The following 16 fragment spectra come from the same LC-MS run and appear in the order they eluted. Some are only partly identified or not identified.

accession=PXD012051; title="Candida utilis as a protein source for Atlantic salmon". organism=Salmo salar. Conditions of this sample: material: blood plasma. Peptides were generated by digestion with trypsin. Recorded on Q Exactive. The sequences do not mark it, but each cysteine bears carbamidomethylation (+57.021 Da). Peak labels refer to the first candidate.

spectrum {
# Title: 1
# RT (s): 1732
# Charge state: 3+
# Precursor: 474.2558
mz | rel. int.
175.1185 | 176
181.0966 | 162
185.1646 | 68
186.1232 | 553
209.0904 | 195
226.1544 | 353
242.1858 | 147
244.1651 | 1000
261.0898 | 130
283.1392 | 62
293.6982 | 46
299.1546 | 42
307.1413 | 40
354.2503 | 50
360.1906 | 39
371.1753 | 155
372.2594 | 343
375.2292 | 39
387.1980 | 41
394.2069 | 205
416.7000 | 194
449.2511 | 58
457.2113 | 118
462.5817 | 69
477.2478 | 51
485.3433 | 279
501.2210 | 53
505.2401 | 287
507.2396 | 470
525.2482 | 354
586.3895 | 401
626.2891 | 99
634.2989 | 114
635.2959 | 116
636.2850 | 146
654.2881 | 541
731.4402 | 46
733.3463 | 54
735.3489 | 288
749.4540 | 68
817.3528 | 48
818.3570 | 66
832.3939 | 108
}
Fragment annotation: y2 +PK (244.1651); y3 +K (372.2594); y4 +L (485.3433); y5 +T (586.3895); y5 2+ (293.6982); y6 +Y (749.4540); y6 2+ (375.2292); b9 2+ (525.2482); y2-H2O (226.1544); y3-H2O (354.2503); y6-H2O (731.4402); b2-H2O (209.0904); b4-H2O (394.2069); b6-H2O (654.2881); b7-H2O (817.3528); internal-GK (186.1232); internal-LK (242.1858); internal-ME (261.0898); internal-EYTL (507.2396)
Peptide: EPGKMEYTLKPK
Estimated probability: 90%
PTMs: none; Formula: C64H105N15O19S

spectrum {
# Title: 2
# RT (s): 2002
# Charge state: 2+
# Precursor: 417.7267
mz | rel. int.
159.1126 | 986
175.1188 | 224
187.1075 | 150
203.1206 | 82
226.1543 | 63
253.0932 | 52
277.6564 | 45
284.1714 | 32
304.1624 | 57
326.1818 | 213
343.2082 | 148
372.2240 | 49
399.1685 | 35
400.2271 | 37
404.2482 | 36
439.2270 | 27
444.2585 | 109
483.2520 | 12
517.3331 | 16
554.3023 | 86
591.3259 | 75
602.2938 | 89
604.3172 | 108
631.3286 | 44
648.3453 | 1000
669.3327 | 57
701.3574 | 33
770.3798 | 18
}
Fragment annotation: y1 +R (175.1188); y3 +PA (343.2082); y4 +T (444.2585); y5 +F (591.3259); y6 +G (648.3453); b2 +SV (187.1075); y3-NH3 (326.1818); a2 (159.1126)
Peptide: SVGFTPAR
Estimated probability: 99%
PTMs: none; Formula: C37H59N11O11

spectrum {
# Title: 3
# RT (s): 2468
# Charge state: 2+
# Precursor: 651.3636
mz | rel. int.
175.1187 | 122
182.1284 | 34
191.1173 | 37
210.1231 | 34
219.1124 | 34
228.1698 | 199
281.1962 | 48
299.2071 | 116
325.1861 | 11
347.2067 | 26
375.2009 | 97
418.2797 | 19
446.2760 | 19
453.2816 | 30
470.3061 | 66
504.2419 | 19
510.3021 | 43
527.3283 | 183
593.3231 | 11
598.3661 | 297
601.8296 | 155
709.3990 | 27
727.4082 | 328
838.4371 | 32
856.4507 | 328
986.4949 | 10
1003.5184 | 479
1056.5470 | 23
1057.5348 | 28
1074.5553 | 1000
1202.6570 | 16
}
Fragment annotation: y1 +R (175.1187); y4 +PVV (470.3061); y5 +G (527.3283); y6 +A (598.3661); y7 +E (727.4082); y8 +E (856.4507); y9 +F (1003.5184); y10 +A (1074.5553); y11 +K (1202.6570); y11 2+ (601.8296); b2 +VK (228.1698); b3 +A (299.2071); b4 +F (446.2760); y4-NH3 (453.2816); y5-NH3 (510.3021); y7-H2O (709.3990); y8-H2O (838.4371); y9-NH3 (986.4949); y10-H2O (1056.5470); y10-NH3 (1057.5348); b3-H2O (281.1962); a4 (418.2797); internal-AF-CO (191.1173); internal-AF (219.1124); internal-AGPV (325.1861); internal-KAF (347.2067)
Peptide: VKAFEEAGPVVR
Estimated probability: 99%
PTMs: none; Formula: C59H96N16O17

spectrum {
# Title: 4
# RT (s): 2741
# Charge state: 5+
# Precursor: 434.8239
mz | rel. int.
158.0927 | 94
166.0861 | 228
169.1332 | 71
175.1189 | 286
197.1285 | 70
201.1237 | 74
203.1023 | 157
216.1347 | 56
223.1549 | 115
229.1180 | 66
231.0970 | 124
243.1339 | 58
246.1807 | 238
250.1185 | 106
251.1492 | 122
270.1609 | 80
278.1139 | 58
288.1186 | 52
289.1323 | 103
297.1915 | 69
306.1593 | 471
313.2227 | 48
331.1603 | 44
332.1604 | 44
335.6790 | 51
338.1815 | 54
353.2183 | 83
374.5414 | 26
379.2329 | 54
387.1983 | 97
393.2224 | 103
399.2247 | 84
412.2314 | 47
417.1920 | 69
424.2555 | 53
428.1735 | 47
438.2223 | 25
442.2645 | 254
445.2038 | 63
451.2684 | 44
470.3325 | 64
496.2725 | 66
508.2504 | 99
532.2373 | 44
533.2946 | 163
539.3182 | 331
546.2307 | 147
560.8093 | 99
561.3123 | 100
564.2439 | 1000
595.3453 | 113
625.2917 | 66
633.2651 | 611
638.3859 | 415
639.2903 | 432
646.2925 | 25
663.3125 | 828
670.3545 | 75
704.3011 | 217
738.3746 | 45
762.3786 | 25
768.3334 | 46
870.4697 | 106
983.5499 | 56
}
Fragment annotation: y2 +VK (246.1807); y5 +SAE (533.2946); y6 +H (670.3545); y6 2+ (335.6790); y8 +SI (870.4697); y9 +I (983.5499); y10 2+ +H (560.8093); b2 +SK (216.1347); b3 +D (331.1603); b3 2+ (166.0861); b4 +N (445.2038); b5 +S (532.2373); b4-NH3 (428.1735); y10 2+ M+1 (561.3123)
Peptide: SKDNSQNYIHISIHSAEVK
Estimated probability: 90%
PTMs: none; Formula: C93H148N28O32
Further peaks fit a co-eluting peptide: AKIEPVVEEMR/3 at m/z 434.24, with y1 (175.1189); y2 (306.1593); b3 (313.2227); b4 (442.2645); b5 (539.3182); y4 (564.2439); b6 (638.3859); y5 (663.3125); y6 (762.3786)

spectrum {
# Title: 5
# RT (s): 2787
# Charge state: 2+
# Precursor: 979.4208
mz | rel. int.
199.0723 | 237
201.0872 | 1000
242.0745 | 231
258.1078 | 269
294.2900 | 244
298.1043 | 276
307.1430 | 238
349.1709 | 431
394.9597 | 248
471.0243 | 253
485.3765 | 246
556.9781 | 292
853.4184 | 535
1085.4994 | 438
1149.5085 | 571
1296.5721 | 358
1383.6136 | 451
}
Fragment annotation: y3 +SDK (349.1709); y10 (1149.5085); y11 +F (1296.5721); y12 +S (1383.6136); b2 +AE (201.0872); y8-CH4SO (853.4184); y10-CH4SO (1085.4994)
Peptide: AETGSESFTMGM[Oxidation]NHLSDK
Estimated probability: 50%
Lower-ranked matches: AETGSESFTM[Oxidation]GMNHLSDK (prob. 40%)

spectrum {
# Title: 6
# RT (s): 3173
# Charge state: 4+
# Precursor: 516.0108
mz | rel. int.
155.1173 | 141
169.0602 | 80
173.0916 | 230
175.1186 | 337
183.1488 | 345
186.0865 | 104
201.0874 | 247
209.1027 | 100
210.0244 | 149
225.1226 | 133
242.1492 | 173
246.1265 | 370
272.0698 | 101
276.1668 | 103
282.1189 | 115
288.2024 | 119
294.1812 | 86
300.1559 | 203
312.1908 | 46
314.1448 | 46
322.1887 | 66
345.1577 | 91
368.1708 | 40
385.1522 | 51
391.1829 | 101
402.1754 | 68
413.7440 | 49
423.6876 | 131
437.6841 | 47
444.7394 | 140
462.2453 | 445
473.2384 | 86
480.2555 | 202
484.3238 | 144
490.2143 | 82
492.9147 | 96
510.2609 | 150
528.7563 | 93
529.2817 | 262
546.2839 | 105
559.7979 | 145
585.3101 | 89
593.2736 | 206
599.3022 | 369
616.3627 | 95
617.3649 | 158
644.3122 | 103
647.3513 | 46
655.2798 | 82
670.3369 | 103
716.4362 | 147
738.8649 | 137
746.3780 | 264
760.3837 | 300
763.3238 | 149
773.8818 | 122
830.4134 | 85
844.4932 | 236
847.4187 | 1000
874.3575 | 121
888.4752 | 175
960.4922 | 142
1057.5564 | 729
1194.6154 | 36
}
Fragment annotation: y1 +R (175.1186); y2 +T (276.1668); y3 +W (462.2453); y4 +H (599.3022); y4 2+ (300.1559); y5 +F (746.3780); y6 +T (847.4187); y8 +PI (1057.5564); y8 2+ (529.2817); y9 +H (1194.6154); y13 2+ (773.8818); b2 +LQ (242.1492); b3 +C (402.1754); b2-NH3 (225.1226); b3-NH3 (385.1522); internal-AH (209.1027); internal-HGS (282.1189); internal-PIT-H2O (294.1812); internal-PIT (312.1908); internal-LAH (322.1887); internal-CLA (345.1577)
Peptide: LQCLAHGSHPITFHWTR
Estimated probability: 99%
PTMs: only the fixed ones; Formula: C93H137N29O23S

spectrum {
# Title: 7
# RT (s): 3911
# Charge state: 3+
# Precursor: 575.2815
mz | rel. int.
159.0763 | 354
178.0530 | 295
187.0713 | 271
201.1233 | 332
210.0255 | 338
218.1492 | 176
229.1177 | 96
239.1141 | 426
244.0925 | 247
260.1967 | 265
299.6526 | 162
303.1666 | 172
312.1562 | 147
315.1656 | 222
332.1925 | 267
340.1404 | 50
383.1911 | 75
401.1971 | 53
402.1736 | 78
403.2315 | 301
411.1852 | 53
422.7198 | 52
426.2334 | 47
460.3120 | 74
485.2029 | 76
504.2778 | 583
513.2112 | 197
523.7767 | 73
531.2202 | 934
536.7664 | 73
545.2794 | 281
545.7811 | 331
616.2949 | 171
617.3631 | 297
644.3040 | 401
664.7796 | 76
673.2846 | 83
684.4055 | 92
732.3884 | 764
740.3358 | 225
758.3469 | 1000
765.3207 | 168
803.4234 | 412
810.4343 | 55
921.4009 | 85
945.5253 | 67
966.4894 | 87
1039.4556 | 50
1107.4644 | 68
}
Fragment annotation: y2 +AK (218.1492); y3 +N (332.1925); y4 +A (403.2315); y5 +T (504.2778); y6 +L (617.3631); y7 +D (732.3884); y8 +A (803.4234); y9 +Y (966.4894); b2 +HT (239.1141); b3 +Y (402.1736); b4 +E (531.2202); b5 +I (644.3040); b6 +N (758.3469); b9 +YAD (1107.4644); y2-NH3 (201.1233); y3-NH3 (315.1656); b4-H2O (513.2112); b6-H2O (740.3358); internal-AD-CO (159.0763); internal-AD (187.0713); internal-DL (229.1177)
Peptide: HTYEINYADLTANAK
Estimated probability: 99%
PTMs: none; Formula: C76H114N20O26

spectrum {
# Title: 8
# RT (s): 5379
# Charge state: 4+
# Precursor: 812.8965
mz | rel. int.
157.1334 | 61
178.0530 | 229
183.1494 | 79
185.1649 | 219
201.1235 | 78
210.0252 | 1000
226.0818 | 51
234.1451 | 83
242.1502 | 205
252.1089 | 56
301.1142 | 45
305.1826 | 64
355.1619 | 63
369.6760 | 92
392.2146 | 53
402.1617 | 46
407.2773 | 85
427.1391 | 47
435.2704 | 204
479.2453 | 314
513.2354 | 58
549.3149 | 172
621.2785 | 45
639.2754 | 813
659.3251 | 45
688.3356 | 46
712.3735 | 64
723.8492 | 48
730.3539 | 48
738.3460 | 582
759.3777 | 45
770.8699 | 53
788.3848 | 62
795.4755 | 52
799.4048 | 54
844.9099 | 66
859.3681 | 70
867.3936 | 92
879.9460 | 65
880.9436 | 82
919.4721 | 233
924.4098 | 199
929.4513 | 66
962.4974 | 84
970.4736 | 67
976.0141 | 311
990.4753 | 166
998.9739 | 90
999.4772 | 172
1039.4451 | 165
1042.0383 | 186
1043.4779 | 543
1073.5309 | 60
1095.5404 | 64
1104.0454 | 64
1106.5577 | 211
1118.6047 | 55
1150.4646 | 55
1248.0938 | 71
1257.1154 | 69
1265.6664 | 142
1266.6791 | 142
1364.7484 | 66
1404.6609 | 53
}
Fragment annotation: y2 +SK (234.1451); y3 +A (305.1826); y4 +S (392.2146); y5 +S (479.2453); y6 +C (639.2754); y7 +V (738.3460); y7 2+ (369.6760); y8 +E (867.3936); y9 +G (924.4098); b4 (435.2704); b5 +N (549.3149); b6 +Y (712.3735); b7 +S (799.4048); b9 +ED (1043.4779); b16 2+ (919.4721); b17 2+ +L (976.0141); y11-NH3 (1150.4646); b9-H2O 2+ (513.2354); a2 (157.1334); a4 (407.2773); internal-TV (201.1235); internal-HN (252.1089); internal-ENG (301.1142)
Peptide: AILHNYSEDPITVRVELMENGEVCSSASK
Estimated probability: 99%
PTMs: only the fixed ones; Formula: C137H222N38O49S2

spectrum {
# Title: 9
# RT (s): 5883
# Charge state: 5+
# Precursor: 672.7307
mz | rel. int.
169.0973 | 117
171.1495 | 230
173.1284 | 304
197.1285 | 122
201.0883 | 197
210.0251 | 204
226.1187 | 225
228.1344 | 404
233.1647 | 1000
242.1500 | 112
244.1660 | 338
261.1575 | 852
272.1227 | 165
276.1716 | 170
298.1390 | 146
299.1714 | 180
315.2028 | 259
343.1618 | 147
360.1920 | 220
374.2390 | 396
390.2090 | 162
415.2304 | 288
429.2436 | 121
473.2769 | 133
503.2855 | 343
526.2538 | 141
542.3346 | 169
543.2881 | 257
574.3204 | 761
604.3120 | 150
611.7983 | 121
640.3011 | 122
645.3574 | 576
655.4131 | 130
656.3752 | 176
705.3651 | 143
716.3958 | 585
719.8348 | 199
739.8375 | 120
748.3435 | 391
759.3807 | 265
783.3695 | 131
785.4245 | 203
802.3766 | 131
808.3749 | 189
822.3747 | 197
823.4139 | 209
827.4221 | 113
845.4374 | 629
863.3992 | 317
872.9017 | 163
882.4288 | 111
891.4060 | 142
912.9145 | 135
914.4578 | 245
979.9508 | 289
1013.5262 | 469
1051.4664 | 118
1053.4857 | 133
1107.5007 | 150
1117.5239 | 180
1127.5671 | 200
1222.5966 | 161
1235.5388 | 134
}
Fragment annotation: y3 +INK (374.2390); y4 +E (503.2855); y5 +A (574.3204); y6 +A (645.3574); y7 +A (716.3958); y8 +E (845.4374); y10 +PA (1013.5262); y11 +N (1127.5671); y14 2+ +DFK (759.3807); b2 +FL (261.1575); b3 +E (390.2090); b10 (1222.5966); b10 2+ (611.7983); b12 2+ +SE (719.8348); b13 2+ +G (748.3435); y8-H2O (827.4221); b7-H2O (823.4139); b13-NH3 2+ (739.8375); b15-H2O 2+ (863.3992); a2 (233.1647); internal-PA (169.0973); internal-AE (201.0883); internal-IN (228.1344); internal-AEA (272.1227); internal-FK (276.1716); internal-PAE (298.1390); internal-AEAA (343.1618)
Peptide: FLEDAKHFYASEGFTVDFKNPAEAAAEINK
Estimated probability: 90%
PTMs: none; Formula: C154H223N37O48

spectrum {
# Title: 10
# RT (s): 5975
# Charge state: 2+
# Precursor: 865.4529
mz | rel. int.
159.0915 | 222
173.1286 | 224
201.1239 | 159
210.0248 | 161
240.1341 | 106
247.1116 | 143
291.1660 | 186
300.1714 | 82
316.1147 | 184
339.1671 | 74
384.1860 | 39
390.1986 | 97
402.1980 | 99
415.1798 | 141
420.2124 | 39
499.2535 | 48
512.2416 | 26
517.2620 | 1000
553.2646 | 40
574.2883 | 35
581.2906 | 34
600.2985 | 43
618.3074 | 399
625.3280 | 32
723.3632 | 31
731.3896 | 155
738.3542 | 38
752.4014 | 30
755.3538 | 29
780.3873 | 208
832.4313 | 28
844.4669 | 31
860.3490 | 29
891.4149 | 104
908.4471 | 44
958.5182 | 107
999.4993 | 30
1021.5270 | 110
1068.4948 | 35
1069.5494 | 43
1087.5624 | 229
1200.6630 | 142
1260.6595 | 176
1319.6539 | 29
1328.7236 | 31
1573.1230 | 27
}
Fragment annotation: y3 +GSK (291.1660); y4 +E (420.2124); y5 +P (517.2620); y6 +T (618.3074); y7 +L (731.3896); y8 +L (844.4669); y9 +N (958.5182); y10 +E (1087.5624); y11 +I (1200.6630); y12 +Q (1328.7236); b2 +SL (201.1239); b4 +NS (402.1980); b9 (999.4993); y5-H2O (499.2535); y6-H2O (600.2985); y10-H2O (1069.5494); b4-H2O (384.1860); b5-H2O (512.2416); b6-H2O (625.3280); b7-NH3 (755.3538); a2 (173.1286)
Peptide: SLNSQIENLLTPEGSK
Estimated probability: 99%
PTMs: none; Formula: C73H124N20O28

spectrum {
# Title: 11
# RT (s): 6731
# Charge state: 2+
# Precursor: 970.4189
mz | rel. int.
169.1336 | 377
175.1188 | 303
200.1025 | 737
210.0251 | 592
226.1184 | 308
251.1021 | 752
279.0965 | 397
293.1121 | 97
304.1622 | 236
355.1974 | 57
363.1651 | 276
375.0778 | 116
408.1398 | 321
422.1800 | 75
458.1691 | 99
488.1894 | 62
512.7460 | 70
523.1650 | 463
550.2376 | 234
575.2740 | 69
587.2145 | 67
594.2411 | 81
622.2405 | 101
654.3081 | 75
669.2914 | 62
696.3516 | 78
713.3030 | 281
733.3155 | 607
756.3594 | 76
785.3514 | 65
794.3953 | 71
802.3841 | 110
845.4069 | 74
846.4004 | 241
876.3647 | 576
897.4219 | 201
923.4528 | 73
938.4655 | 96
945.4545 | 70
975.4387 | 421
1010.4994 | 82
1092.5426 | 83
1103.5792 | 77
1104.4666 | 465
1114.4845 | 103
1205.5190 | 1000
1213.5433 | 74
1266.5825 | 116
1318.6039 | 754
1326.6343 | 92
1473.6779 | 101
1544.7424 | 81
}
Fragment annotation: y1 +R (175.1188); y3 +CS (422.1800); y4 +Q (550.2376); y5 +Y (713.3030); y6 +Y (876.3647); y7 +V (975.4387); y8 +E (1104.4666); y9 +T (1205.5190); y10 +I (1318.6039); b2 +DY (279.0965); b3 +E (408.1398); b4 +D (523.1650); a2 (251.1021); internal-YE (293.1121)
Peptide: DYEDVITEVYYQCSR
Estimated probability: 99%
PTMs: only the fixed ones; Formula: C84H122N20O31S

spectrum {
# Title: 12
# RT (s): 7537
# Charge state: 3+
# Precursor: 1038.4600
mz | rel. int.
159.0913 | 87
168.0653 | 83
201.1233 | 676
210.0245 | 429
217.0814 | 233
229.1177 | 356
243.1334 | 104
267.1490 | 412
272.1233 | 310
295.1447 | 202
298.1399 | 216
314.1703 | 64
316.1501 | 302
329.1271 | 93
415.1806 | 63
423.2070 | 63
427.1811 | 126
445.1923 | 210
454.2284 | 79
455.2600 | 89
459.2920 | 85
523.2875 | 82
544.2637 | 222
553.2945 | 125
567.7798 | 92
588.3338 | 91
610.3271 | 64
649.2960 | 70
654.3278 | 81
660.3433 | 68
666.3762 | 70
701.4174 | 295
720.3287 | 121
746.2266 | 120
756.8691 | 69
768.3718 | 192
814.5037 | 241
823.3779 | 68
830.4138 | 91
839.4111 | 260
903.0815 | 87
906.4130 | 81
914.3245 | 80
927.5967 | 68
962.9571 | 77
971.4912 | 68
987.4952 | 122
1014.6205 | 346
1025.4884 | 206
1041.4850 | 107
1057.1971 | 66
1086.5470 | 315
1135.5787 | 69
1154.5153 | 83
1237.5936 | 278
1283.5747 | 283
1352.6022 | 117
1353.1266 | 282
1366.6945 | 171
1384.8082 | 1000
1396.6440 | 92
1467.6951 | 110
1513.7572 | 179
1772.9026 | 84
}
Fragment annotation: y5 (654.3278); y6 +N (768.3718); y7 +A (839.4111); y8 +W (1025.4884); y10 +EE (1283.5747); y12 +AL (1467.6951); b2 +FF (295.1447); a2 (267.1490); imm. W (159.0913)
Peptide: FFEQCDADNDKYIALEEWANCFSIK
Estimated probability: 90%
PTMs: only the fixed ones; Formula: C139H197N33O45S2

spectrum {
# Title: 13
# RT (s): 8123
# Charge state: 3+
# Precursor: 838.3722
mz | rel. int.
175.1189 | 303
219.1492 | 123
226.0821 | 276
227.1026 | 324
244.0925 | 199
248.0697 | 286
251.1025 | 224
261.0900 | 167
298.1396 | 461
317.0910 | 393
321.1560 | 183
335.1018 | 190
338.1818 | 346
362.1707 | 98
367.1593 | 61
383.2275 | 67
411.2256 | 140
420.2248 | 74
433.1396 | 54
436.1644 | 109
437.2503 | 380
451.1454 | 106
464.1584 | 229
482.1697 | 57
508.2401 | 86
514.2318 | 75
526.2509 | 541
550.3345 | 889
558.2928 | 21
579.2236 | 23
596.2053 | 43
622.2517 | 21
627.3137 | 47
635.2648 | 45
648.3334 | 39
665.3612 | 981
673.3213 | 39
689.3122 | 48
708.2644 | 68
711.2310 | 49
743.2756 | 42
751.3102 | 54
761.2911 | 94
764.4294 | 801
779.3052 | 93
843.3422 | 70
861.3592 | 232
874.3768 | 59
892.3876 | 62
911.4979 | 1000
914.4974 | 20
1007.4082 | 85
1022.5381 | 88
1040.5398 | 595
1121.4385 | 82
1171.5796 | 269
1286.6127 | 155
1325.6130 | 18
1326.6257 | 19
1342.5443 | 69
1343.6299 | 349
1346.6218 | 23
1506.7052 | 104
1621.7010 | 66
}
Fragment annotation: y1 +R (175.1189); y2 +Y (338.1818); y3 +V (437.2503); y4 +I (550.3345); y5 +D (665.3612); y6 +V (764.4294); y7 +F (911.4979); y8 +E (1040.5398); y9 +M (1171.5796); y10 +D (1286.6127); y11 +G (1343.6299); y12 +Y (1506.7052); b2 +SC (248.0697); b3 +S (335.1018); b4 +F (482.1697); b5 +P (579.2236); b6 +E (708.2644); b7 +A (779.3052); b8 +L (892.3876); b9 +D (1007.4082); y2-NH3 (321.1560); y3-NH3 (420.2248); y5-NH3 (648.3334); y8-H2O (1022.5381); y11-H2O (1325.6130); b3-H2O (317.0910); b4-H2O (464.1584); b7-H2O (761.2911); b8-H2O (874.3768); a7 (751.3102); internal-PE (227.1026); internal-ME (261.0900); internal-PEA (298.1396); internal-FVD (362.1707); internal-PEAL (411.2256); internal-GDME (433.1396); internal-DYGD (451.1454); internal-PEALD (526.2509); internal-PEALDY (689.3122); y11-H2O M+1 (1326.6257)
Peptide: SCSFPEALDYGDMEFVDIVYR
Estimated probability: 99%
PTMs: only the fixed ones; Formula: C112H161N25O37S2

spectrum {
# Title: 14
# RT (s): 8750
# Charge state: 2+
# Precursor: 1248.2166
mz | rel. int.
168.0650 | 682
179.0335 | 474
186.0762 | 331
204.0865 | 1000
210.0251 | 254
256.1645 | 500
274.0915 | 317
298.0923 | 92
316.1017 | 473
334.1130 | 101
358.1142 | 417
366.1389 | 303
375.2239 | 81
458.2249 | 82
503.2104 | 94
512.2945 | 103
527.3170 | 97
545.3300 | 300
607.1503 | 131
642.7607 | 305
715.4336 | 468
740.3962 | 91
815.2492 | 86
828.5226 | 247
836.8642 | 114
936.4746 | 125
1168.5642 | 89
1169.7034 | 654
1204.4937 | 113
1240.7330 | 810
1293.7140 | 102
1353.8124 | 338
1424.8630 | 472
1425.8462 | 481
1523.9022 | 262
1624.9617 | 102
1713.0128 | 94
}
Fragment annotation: y5 (545.3300); y7 +GI (715.4336); y8 +L (828.5226); y11 +PML (1169.7034); y12 +A (1240.7330); y13 +I (1353.8124); y14 +A (1424.8630); y15 +V (1523.9022); y16 +T (1624.9617); b3 +GVV (256.1645); y5-H2O (527.3170); internal-LTQD (458.2249)
Peptide: GVVLTQDGTTVAIAPMLLGIEVGLK
Estimated probability: 90%
PTMs: none; Formula: C112H195N27O34S

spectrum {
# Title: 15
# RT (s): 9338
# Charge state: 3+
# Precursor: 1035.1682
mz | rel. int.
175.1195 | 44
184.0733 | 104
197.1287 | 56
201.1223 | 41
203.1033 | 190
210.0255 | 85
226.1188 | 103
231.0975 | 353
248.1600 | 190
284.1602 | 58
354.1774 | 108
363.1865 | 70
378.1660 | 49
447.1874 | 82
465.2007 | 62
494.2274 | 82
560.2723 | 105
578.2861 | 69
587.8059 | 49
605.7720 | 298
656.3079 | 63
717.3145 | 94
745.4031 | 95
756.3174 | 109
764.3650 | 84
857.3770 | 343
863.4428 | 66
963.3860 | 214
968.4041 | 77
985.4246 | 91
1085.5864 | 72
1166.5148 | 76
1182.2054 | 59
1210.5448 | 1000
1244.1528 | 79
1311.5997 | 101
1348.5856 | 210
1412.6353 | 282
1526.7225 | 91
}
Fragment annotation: y2 +TK (248.1600); y3 +D (363.1865); y4 +M (494.2274); y6 +FD (756.3174); y7 +T (857.3770); y8 +Q (985.4246); y10 +PQ (1210.5448); y10 2+ (605.7720); y11 +T (1311.5997); y11 2+ (656.3079); y12 +T (1412.6353); b2 +TE (231.0975); b3 +F (378.1660); b4 +S (465.2007); b5 +L (578.2861); b6 +W (764.3650); b10 (1166.5148); y8-NH3 (968.4041); b4-H2O (447.1874); b5-H2O (560.2723); b12-H2O (1348.5856); a2 (203.1033); internal-SL (201.1223); internal-PQ (226.1188); internal-PQQ (354.1774)
Peptide: TEFSLWEDTGLSVLLTTPQQTFDMDTK
Estimated probability: 99%
PTMs: none; Formula: C138H211N31O48S

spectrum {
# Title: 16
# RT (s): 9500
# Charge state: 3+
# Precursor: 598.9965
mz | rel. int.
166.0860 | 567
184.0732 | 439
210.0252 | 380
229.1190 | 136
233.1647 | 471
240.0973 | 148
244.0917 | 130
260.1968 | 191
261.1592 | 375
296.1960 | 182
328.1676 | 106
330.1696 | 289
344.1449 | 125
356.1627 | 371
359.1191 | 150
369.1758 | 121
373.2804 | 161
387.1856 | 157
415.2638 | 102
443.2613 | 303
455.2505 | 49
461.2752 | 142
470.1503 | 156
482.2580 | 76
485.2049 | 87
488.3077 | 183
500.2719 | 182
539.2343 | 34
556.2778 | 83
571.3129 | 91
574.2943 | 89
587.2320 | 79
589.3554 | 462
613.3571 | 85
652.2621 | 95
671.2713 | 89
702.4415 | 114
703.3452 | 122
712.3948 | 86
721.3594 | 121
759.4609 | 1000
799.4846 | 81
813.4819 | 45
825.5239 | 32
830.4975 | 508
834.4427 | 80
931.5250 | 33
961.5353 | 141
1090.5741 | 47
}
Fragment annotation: y2 +LK (260.1968); y3 +L (373.2804); y4 +D (488.3077); y5 +T (589.3554); y6 +L (702.4415); y7 +G (759.4609); y8 +A (830.4975); y9 +M (961.5353); y10 +E (1090.5741); b2 +IF (261.1592); b4 +LS (461.2752); b7 +LME (834.4427); b4-H2O (443.2613); a2 (233.1647); internal-DL (229.1190); internal-GLTD (387.1856)
Peptide: IFLSLMEMAGLTDLLK
Estimated probability: 99%
PTMs: none; Formula: C82H139N17O23S2